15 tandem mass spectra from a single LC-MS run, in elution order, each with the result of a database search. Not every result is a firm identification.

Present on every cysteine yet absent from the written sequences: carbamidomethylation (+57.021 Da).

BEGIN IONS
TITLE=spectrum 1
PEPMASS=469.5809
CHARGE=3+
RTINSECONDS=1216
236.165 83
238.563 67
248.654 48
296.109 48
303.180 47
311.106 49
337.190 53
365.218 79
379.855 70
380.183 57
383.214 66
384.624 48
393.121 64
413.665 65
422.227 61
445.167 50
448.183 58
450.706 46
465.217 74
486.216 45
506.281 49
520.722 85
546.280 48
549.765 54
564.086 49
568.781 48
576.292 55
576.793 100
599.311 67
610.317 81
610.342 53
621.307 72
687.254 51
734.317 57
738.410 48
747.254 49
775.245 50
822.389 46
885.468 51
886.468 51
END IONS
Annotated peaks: nothing assigned
Top candidate: unknown

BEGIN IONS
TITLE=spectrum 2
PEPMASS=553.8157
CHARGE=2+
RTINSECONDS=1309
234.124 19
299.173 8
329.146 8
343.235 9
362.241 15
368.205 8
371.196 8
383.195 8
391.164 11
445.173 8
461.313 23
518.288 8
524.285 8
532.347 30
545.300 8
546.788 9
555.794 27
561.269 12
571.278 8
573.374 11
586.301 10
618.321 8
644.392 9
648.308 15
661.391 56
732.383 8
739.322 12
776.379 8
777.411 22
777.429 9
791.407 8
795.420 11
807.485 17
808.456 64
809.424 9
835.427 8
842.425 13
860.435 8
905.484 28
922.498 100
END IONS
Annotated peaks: y3 = 362.241, y4 = 461.313, y5 = 532.347, y6 = 661.391, y7 = 808.456, y8 = 922.498, y9^2 = 518.288, b3 = 299.173, y8-NH3 = 905.484, precursor-NH3^2 = 545.300, internal-NFE = 391.164
Top candidate: AINFEAVSKK
Reliability: 99%

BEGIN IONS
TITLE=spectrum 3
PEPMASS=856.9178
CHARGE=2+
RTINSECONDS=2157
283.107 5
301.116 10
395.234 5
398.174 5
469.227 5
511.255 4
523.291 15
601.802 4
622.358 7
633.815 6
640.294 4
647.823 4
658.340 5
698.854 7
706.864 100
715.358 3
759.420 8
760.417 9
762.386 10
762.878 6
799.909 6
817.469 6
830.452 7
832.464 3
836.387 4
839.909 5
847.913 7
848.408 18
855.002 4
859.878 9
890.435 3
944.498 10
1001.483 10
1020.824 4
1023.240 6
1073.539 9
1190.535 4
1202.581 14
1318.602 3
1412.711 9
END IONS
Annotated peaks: y3 = 395.234, y4 = 523.291, y11^2 = 658.340, y12 = 1412.711, y12^2 = 706.864, b3 = 301.116, b4 = 398.174, b11 = 1190.535, b12 = 1318.602, y13-NH3^2 = 762.386, b3-H2O = 283.107, precursor-H2O^2 = 847.913, precursor-NH3^2 = 848.408, internal-PVEENA = 640.294
Top candidate: DGQPVEENAHIQFTK
Reliability: 70%

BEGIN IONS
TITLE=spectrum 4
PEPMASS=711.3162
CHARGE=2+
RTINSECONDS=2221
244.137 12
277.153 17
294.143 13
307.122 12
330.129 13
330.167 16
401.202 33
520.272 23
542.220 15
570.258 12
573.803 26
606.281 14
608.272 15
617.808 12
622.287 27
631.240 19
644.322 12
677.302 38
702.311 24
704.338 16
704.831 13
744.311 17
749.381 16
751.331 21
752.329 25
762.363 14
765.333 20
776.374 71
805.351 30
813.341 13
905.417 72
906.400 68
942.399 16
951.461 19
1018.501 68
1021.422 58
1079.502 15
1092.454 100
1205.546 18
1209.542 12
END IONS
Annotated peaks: y6 = 805.351, y7 = 906.400, y8 = 1021.422, y9 = 1092.454, y10 = 1205.546, b3 = 330.167, b4 = 401.202, precursor-H2O^2 = 702.311
Top candidate: DTLADTNNDWEK
Reliability: 90%

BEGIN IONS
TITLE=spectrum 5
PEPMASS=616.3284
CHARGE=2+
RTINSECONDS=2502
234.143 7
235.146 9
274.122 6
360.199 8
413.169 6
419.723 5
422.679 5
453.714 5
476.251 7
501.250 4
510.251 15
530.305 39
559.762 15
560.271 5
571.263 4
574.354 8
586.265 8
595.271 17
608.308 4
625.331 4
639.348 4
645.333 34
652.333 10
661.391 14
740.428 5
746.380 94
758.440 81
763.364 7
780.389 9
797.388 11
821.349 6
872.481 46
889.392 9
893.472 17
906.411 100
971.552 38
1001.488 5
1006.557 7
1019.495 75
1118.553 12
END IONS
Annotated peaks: y3 = 360.199, y5 = 530.305, y6 = 645.333, y7 = 746.380, y8 = 906.411, y8^2 = 453.714, y9 = 1019.495, y9^2 = 510.251, y10 = 1118.553, y8-NH3 = 889.392, y9-H2O = 1001.488, y9-H2O^2 = 501.250, internal-IC = 274.122
Top candidate: IVICTDGLANR
Reliability: 99%

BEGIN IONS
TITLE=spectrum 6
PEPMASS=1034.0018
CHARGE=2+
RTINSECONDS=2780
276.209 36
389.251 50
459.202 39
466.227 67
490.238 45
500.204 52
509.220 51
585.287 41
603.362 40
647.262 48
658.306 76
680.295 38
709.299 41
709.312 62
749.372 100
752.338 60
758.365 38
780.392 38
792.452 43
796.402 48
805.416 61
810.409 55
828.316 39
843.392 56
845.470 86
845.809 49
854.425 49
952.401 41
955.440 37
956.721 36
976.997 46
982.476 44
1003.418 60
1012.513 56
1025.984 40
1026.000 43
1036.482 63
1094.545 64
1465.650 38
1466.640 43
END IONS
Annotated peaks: nothing assigned
Top candidate: no confident match

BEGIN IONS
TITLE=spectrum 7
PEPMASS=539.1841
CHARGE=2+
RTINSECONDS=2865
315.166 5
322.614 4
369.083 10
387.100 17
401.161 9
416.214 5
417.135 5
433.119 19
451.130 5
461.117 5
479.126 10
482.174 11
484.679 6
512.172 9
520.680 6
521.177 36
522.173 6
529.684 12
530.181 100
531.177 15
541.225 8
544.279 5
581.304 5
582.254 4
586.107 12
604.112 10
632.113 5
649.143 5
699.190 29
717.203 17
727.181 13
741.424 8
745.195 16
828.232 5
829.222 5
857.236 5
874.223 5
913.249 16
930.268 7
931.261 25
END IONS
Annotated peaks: nothing assigned
Top candidate: unknown

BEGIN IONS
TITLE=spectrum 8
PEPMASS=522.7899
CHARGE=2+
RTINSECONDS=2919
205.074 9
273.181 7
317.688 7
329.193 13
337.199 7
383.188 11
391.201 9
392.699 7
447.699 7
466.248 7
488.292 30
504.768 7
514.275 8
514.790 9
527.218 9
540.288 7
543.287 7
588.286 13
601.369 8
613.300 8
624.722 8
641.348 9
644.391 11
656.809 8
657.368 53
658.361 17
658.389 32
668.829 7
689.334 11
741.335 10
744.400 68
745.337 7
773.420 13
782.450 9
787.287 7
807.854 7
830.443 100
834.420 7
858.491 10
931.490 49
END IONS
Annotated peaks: y4 = 488.292, y5 = 601.369, y6 = 658.389, y7 = 773.420, y8 = 830.443, y9 = 931.490, y9^2 = 466.248, precursor-NH3^2 = 514.275
Top candidate: LTGDGLPFPK
Reliability: 98%

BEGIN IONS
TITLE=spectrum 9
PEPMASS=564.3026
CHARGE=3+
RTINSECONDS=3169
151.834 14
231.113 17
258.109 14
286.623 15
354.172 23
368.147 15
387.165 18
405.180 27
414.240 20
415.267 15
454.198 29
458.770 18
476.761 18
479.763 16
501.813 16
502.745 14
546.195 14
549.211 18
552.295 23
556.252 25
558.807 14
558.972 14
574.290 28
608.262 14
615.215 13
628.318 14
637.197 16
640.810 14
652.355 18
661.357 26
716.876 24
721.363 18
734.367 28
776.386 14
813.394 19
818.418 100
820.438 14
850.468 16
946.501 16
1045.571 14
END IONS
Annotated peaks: nothing assigned
Top candidate: unidentified

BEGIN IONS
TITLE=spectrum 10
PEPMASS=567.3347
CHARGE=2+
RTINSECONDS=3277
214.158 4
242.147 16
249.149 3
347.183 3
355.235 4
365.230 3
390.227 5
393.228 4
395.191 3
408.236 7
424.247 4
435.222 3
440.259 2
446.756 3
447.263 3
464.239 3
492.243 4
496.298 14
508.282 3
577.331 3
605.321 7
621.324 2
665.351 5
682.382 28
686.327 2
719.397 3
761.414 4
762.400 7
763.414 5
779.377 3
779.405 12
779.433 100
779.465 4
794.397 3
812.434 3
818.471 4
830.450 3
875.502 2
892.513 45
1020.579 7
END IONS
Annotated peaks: nothing assigned
Top candidate: unassigned

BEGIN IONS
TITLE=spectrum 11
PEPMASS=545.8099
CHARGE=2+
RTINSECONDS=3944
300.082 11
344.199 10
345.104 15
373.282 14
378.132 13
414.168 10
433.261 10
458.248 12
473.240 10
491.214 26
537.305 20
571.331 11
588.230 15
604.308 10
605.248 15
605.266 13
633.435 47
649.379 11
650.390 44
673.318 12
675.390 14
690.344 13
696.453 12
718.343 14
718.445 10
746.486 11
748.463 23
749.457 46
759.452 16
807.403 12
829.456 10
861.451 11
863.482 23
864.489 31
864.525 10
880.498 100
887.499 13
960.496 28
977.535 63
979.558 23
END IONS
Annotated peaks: y3 = 373.282, y5 = 633.435, y6 = 748.463, y7 = 863.482, y8 = 977.535, b6 = 718.343, b5-NH3 = 588.230, a6 = 690.344, internal-NDD = 345.104, internal-DDF = 378.132, internal-DDFL = 491.214
Top candidate: INDDFLLIK
Reliability: 95%

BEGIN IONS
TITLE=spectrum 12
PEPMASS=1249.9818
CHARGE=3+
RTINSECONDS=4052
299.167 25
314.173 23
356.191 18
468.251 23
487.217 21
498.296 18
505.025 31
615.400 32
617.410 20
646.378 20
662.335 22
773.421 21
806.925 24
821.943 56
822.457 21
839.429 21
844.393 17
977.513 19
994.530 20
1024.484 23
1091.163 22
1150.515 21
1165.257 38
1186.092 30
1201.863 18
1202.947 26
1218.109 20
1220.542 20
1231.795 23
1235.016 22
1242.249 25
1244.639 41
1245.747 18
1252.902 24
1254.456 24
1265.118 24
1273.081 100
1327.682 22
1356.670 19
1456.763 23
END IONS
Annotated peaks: nothing assigned
Top candidate: no confident match

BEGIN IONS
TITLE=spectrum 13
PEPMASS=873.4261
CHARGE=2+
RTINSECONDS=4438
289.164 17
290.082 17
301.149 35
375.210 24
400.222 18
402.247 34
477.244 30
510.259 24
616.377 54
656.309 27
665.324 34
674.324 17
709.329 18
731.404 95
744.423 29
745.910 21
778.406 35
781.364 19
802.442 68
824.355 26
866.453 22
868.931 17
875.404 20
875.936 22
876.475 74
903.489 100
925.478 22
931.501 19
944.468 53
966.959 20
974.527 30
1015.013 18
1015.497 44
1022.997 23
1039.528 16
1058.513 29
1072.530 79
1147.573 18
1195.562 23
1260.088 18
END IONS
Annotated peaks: y2 = 289.164, y4 = 477.244, y6 = 665.324, y7 = 778.406, y8 = 925.478, y9 = 1039.528
Top candidate: GGLMSFNNFLSTSTNR
Reliability: 85%

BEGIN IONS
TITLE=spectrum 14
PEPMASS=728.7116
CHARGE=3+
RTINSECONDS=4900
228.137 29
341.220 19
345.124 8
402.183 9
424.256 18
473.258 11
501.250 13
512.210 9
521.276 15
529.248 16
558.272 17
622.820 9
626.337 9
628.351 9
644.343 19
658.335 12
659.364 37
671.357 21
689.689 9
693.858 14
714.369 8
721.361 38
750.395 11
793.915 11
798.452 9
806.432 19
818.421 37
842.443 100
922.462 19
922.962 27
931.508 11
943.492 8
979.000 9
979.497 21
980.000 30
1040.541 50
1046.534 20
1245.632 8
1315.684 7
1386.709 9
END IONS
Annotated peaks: nothing assigned
Top candidate: unassigned

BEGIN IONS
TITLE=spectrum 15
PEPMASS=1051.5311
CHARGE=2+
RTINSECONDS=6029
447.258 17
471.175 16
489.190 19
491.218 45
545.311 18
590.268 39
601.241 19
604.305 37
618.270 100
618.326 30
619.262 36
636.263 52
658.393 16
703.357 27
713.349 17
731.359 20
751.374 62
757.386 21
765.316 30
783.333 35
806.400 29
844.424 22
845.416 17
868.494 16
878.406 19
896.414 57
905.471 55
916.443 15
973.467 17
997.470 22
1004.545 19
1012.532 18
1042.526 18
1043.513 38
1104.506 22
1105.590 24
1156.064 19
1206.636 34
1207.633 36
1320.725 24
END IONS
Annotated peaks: nothing assigned
Top candidate: unidentified

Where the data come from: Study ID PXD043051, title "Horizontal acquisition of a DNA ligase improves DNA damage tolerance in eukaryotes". Species sampled: Adineta vaga. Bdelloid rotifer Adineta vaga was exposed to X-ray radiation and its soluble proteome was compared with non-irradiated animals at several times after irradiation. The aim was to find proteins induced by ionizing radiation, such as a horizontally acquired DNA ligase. Sample details: material: whole animal soluble protein extract. Digested with trypsin. Run on timsTOF Pro.